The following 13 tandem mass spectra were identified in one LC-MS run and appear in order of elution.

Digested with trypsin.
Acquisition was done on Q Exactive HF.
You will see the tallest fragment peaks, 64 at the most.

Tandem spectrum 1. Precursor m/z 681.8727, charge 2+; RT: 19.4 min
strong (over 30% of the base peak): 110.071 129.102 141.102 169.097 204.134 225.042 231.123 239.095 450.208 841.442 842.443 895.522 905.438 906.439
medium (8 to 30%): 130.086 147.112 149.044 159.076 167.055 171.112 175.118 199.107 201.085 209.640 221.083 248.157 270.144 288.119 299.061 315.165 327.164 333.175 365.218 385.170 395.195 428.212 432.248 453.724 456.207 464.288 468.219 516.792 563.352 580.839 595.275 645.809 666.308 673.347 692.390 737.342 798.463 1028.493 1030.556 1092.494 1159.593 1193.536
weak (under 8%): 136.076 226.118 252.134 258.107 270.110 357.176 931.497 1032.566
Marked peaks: 147.112 [y1 +K], 204.134 [y2 +G], 333.175 [y3 +E], 432.248 [y4 +V], 798.463 [y8], 895.522 [y9 +P], 1032.566 [y10 +H], 516.792 [y10^2+], 580.839 [y11^2+ +K], 468.219 [b4], 931.497 [b9], 1030.556 [b10 +V], 1159.593 [b11 +E], 129.102 [y1-18], 130.086 [y1-17], 315.165 [y3-18], 450.208 [b4-18], 673.347 [precursor-17^2+], 252.134 [internal PGP], 365.218 [internal PGPL], 563.352 [internal PGPLVV], 110.071 [imm(H)]
Proposed sequence: SDKHPGPLVVEGK
Est. probability: 0.99
PTMs: none
Precursor error: +0.4 ppm
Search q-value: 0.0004
Apparently also in the isolation window: APTGEPAAAAEM[Oxidation]TK, 2+, precursor 680.82. Ions: 169.097 [b2], 248.157 [y2], 270.144 [b3], 327.164 [b4], 395.195 [y3], 456.207 [b5], 595.275 [y5], 666.308 [y6], 737.342 [y7], 905.438 [y9]

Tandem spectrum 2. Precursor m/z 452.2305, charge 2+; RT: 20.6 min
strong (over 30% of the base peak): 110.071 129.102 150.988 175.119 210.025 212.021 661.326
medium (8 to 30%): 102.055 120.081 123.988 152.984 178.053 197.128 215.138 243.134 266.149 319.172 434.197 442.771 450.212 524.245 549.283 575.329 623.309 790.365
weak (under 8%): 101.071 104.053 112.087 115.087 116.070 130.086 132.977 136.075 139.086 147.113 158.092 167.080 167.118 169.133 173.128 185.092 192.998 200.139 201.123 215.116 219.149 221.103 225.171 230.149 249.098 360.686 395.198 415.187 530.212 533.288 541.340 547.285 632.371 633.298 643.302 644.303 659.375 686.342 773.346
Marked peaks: 175.119 [y1 +R], 319.172 [y3 +SG], 434.197 [y4 +D], 547.285 [y5 +L], 661.326 [y6 +N], 790.365 [y7 +E], 243.134 [b2 +IE], 158.092 [y1-17], 215.116 [y2-17], 644.303 [y6-17], 773.346 [y7-17], 215.138 [a2], 102.055 [imm(E)], 112.087 [imm(R-17)]
Proposed sequence: IENLDSGR
Est. probability: 0.99
PTMs: none
Precursor error: +0.8 ppm
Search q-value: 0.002

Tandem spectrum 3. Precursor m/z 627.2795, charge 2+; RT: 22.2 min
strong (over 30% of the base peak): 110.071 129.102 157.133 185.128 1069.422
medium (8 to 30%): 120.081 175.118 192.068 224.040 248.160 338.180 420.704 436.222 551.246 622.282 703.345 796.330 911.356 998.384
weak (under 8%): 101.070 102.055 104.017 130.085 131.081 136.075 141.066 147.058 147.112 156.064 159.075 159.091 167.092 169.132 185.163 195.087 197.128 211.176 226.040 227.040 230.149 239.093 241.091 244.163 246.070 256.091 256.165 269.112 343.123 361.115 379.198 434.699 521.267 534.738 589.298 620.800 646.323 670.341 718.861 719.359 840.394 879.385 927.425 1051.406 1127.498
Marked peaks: 147.112 [y1 +K], 248.160 [y2 +T], 379.198 [y3 +M], 436.222 [y4 +G], 551.246 [y5 +D], 622.282 [y6 +A], 796.330 [y7 +C[+71.0371]], 911.356 [y8 +D], 998.384 [y9 +S], 1069.422 [y10 +A], 185.128 [b2 +AI], 256.165 [b3 +A], 129.102 [y1-18], 130.085 [y1-17], 230.149 [y2-18], 1051.406 [y10-18], 157.133 [a2], 131.081 [internal AS-28], 141.066 [internal AS-18], 159.075 [internal AS], 361.115 [internal DC[+71.0371]A]
Proposed sequence: AIASDC[+71.0371]ADGMTK
Est. probability: 0.90

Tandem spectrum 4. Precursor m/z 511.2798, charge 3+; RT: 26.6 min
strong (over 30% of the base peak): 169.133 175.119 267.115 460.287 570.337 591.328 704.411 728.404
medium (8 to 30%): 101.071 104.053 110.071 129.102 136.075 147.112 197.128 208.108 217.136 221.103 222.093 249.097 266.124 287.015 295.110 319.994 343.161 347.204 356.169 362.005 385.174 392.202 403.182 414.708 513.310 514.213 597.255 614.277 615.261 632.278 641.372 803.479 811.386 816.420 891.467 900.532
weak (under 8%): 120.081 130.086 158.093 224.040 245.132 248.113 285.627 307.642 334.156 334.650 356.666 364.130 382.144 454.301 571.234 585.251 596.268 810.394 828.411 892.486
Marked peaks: 175.119 [y1 +R], 347.204 [y3 +TA], 460.287 [y4 +L], 591.328 [y5 +M], 704.411 [y6 +I], 803.479 [y7 +V], 900.532 [y8 +P], 266.124 [b2 +QH], 403.182 [b3 +H], 828.411 [b7], 414.708 [b7^2+], 158.093 [y1-17], 248.113 [b2-18], 249.097 [b2-17], 385.174 [b3-18], 514.213 [b4-17], 614.277 [b5-18], 615.261 [b5-17], 307.642 [b5-18^2+], 356.169 [b6-18^2+], 810.394 [b7-18], 811.386 [b7-17], 101.071 [a1], 169.133 [internal PV-28], 197.128 [internal PV], 217.136 [internal IM-28], 245.132 [internal IM], 104.053 [imm(M)], 110.071 [imm(H)]
Proposed sequence: QHHQTPVIMLTAR
Est. probability: 0.90
PTMs: none
Precursor error: +5.6 ppm
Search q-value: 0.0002
Apparently also in the isolation window: MYSAGPAGIR, 2+, precursor 511.76. Ions: 295.110 [b2], 382.144 [b3], 513.310 [y5], 570.337 [y6], 641.372 [y7], 728.404 [y8], 891.467 [y9]

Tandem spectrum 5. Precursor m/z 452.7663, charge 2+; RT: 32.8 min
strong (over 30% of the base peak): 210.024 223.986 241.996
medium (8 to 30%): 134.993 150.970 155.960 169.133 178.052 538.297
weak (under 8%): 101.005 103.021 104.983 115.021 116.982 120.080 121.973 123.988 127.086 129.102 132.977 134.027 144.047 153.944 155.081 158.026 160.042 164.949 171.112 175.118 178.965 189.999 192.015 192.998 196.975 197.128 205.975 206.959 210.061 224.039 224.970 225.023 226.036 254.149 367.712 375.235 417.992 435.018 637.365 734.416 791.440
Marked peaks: 175.118 [y1 +R], 375.235 [y3 +SI], 538.297 [y4 +Y], 637.365 [y5 +V], 734.416 [y6 +P], 367.712 [y6^2+], 791.440 [y7 +G], 171.112 [b2 +LG]
Proposed sequence: LGPVYSIR
Est. probability: 0.90
PTMs: none
Precursor error: +0.3 ppm
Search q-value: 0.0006

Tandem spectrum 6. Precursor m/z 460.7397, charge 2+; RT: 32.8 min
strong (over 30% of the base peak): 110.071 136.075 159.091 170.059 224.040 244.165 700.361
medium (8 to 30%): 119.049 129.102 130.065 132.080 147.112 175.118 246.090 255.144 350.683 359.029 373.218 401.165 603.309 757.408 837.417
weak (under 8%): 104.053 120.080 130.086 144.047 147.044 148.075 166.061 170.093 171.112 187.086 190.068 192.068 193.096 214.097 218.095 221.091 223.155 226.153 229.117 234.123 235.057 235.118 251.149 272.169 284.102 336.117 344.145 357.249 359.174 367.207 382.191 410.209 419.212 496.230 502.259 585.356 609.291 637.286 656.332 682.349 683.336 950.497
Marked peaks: 147.112 [y1 +K], 244.165 [y2 +P], 357.249 [y3 +L], 585.356 [y5 +ID], 757.408 [y7 +GD], 221.091 [b2 +YG], 336.117 [b3 +D], 129.102 [y1-18], 130.086 [y1-17], 226.153 [y2-18], 193.096 [a2], 344.145 [internal DID], 401.165 [internal GDID], 136.075 [imm(Y)]
Proposed sequence: YGDIDLPK
Est. probability: 0.99
PTMs: none
Precursor error: -0.3 ppm
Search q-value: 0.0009
Apparently also in the isolation window: WNMLHPTETPR, 3+, precursor 461.23. Ions: 175.118 [y1], 272.169 [y2], 373.218 [y3], 502.259 [y4], 603.309 [y5], 700.361 [y6], 837.417 [y7], 950.497 [y8]

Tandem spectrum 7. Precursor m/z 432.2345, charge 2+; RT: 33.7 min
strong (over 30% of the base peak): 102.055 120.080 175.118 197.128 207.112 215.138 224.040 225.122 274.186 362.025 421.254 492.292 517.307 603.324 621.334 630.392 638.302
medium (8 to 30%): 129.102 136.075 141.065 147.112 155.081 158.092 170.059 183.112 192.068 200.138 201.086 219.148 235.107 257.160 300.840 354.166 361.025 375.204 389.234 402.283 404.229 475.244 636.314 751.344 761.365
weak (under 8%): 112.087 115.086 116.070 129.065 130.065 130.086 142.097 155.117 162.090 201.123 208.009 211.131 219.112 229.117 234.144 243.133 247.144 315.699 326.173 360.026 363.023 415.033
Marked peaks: 175.118 [y1 +R], 274.186 [y2 +V], 421.254 [y3 +F], 492.292 [y4 +A], 621.334 [y5 +E], 243.133 [b2 +EL], 158.092 [y1-17], 257.160 [y2-17], 404.229 [y3-17], 603.324 [y5-18], 225.122 [b2-18], 354.166 [b3-18], 102.055 [a1], 215.138 [a2], 201.086 [internal EA], 219.112 [internal AF], 219.148 [internal FV-28], 247.144 [internal FV], 112.087 [imm(R-17)], 120.080 [imm(F)]
Proposed sequence: ELEAFVR
Est. probability: 0.98
PTMs: none
Precursor error: -0.5 ppm
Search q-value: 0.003

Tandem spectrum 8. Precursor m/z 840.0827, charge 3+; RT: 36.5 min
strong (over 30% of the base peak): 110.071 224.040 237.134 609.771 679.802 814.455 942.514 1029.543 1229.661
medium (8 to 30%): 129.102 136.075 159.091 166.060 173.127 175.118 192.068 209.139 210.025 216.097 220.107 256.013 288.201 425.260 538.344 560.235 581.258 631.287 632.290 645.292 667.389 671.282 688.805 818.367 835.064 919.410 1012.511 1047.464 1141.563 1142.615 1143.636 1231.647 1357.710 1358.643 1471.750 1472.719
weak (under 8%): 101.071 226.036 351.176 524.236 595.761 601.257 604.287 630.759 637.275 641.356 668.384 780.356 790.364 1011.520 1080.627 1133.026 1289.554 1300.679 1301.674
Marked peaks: 175.118 [y1 +R], 288.201 [y2 +L], 425.260 [y3 +H], 538.344 [y4 +L], 667.389 [y5 +E], 814.455 [y6 +F], 942.514 [y7 +Q], 1029.543 [y8 +S], 1142.615 [y9 +I], 1229.661 [y10 +S], 1300.679 [y11 +A], 1357.710 [y12 +G], 1471.750 [y13 +N], 1012.511 [y17^2+], 1141.563 [y20^2+ +NSG], 237.134 [b2 +VH], 351.176 [b3 +N], 632.290 [b6 +SGH], 818.367 [b7 +W], 919.410 [b8 +T], 1047.464 [b9 +Q], 524.236 [b9^2+], 581.258 [b10^2+ +N], 609.771 [b11^2+ +G], 1289.554 [b12 +A], 645.292 [b12^2+], 688.805 [b13^2+ +S], 1011.520 [y8-18], 1133.026 [y20-17^2+], 601.257 [b11-17^2+], 679.802 [b13-18^2+], 780.356 [b15-17^2+], 209.139 [a2], 216.097 [internal SQ], 101.071 [imm(Q)], 110.071 [imm(H)], 159.091 [imm(W)], 1301.674 [y11 isotope]
Proposed sequence: VHNSGHWTQNGASISQFELHLR
Est. probability: 0.99
PTMs: none
Precursor error: +0.0 ppm
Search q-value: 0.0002

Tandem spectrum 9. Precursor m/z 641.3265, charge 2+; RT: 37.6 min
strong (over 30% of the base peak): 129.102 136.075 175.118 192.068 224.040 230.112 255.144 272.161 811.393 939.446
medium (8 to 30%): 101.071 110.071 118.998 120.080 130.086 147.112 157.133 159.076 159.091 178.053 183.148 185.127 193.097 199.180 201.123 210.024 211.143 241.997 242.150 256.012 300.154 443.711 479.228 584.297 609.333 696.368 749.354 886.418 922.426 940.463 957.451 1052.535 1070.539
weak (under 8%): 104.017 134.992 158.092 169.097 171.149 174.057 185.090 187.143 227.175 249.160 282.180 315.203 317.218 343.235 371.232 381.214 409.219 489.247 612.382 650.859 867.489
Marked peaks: 175.118 [y1 +R], 409.219 [y3 +FS], 609.333 [y5 +SL], 696.368 [y6 +S], 811.393 [y7 +D], 939.446 [y8 +Q], 1052.535 [y9 +L], 159.076 [b2 +TG], 230.112 [b3 +A], 158.092 [y1-17], 922.426 [y8-17], 242.150 [internal GAL], 101.071 [imm(Q)], 120.080 [imm(F)]
Proposed sequence: TGALQDSSLFSR
Est. probability: 0.99
PTMs: none
Precursor error: +1.8 ppm
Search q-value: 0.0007

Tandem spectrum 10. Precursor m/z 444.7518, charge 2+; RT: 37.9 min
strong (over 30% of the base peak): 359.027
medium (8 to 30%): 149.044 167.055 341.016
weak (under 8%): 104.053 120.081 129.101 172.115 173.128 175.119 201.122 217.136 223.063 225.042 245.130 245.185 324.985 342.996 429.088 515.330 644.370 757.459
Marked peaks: 175.119 [y1 +R], 515.330 [y4 +ILN], 644.370 [y5 +E], 757.459 [y6 +L], 245.130 [b2 +ML], 217.136 [a2], 104.053 [imm(M)]
Proposed sequence: MLEILNR
Est. probability: 0.90
PTMs: none
Precursor error: -0.9 ppm
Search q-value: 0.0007

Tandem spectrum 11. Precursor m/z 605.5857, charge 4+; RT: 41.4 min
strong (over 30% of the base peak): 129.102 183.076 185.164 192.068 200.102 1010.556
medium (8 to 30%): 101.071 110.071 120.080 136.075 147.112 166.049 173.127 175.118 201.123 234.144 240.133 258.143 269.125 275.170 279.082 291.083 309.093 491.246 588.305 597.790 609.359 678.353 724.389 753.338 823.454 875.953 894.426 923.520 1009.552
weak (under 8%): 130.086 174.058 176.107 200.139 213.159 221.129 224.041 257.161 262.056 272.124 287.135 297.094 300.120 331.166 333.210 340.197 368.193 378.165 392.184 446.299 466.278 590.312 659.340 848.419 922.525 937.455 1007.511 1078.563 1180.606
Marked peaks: 175.118 [y1 +R], 466.278 [y3 +KY], 678.353 [y5 +PD], 894.426 [y7 +SE], 1007.511 [y8 +L], 1078.563 [y9 +A], 590.312 [y10^2+ +T], 875.953 [y15^2+], 213.159 [b2 +LV], 331.166 [y5-17^2+], 185.164 [a2], 136.075 [imm(Y)]
Proposed sequence: LVGSLAKPPTYLTALSEPDKYR
Est. probability: 0.90
PTMs: none
Precursor error: -0.9 ppm
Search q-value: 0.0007
Apparently also in the isolation window: AQSVVDYLVSK, 2+, precursor 604.83. Ions: 147.112 [y1], 200.102 [b2], 234.144 [y2], 287.135 [b3], 333.210 [y3], 446.299 [y4], 609.359 [y5], 724.389 [y6], 823.454 [y7], 922.525 [y8], 1009.552 [y9]

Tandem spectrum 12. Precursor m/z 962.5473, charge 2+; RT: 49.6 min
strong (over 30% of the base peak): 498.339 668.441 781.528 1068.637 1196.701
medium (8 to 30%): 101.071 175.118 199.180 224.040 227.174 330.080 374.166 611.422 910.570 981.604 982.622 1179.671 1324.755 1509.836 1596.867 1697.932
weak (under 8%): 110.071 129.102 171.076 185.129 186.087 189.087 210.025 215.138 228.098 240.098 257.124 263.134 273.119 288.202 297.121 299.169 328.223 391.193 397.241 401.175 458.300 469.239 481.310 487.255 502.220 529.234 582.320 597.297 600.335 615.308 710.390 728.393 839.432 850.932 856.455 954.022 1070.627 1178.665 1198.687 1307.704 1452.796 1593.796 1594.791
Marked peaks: 175.118 [y1 +R], 288.202 [y2 +L], 498.339 [y4 +PL], 611.422 [y5 +L], 668.441 [y6 +G], 781.528 [y7 +L], 910.570 [y8 +E], 981.604 [y9 +A], 1068.637 [y10 +S], 1196.701 [y11 +Q], 1324.755 [y12 +Q], 1509.836 [y14 +GQ], 1596.867 [y15 +S], 1697.932 [y16 +T], 227.174 [b2 +IL], 328.223 [b3 +T], 600.335 [b6 +SGQ], 728.393 [b7 +Q], 856.455 [b8 +Q], 481.310 [y4-17], 1179.671 [y11-17], 397.241 [b4-18], 582.320 [b6-18], 710.390 [b7-18], 839.432 [b8-17], 199.180 [a2], 954.022 [precursor-17^2+], 171.076 [internal TS-18], 186.087 [internal GQ], 189.087 [internal TS], 215.138 [internal LT], 257.124 [internal QQ], 273.119 [internal SGQ], 374.166 [internal TSGQ], 401.175 [internal SGQQ], 101.071 [imm(Q)]
Proposed sequence: ILTSGQQQSAELGLPLLR
Est. probability: 0.99
PTMs: none
Precursor error: +0.6 ppm
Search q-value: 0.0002

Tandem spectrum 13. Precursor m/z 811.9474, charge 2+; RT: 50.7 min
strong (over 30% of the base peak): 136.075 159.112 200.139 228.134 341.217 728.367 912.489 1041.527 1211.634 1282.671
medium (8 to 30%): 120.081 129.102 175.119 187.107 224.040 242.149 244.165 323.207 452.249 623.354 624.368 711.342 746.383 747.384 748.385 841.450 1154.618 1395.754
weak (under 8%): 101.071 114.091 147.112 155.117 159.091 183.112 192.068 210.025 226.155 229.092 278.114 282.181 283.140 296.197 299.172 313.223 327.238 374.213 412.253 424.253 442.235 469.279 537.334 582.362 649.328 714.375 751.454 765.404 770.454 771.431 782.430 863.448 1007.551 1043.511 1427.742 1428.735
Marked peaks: 175.119 [y1 +R], 374.213 [y3 +AQ], 728.367 [y6 +PQE], 841.450 [y7 +L], 912.489 [y8 +A], 1041.527 [y9 +E], 1154.618 [y10 +L], 1211.634 [y11 +G], 1282.671 [y12 +A], 1395.754 [y13 +L], 228.134 [b2 +NL], 341.217 [b3 +L], 412.253 [b4 +A], 469.279 [b5 +G], 582.362 [b6 +L], 782.430 [b8 +EA], 711.342 [y6-17], 323.207 [b3-18], 452.249 [b5-17], 765.404 [b8-17], 200.139 [a2], 313.223 [a3], 242.149 [internal LAG], 282.181 [internal ALP], 101.071 [imm(Q)]
Proposed sequence: NLLAGLEALPQEAQR
Est. probability: 0.99
PTMs: none
Precursor error: +0.9 ppm
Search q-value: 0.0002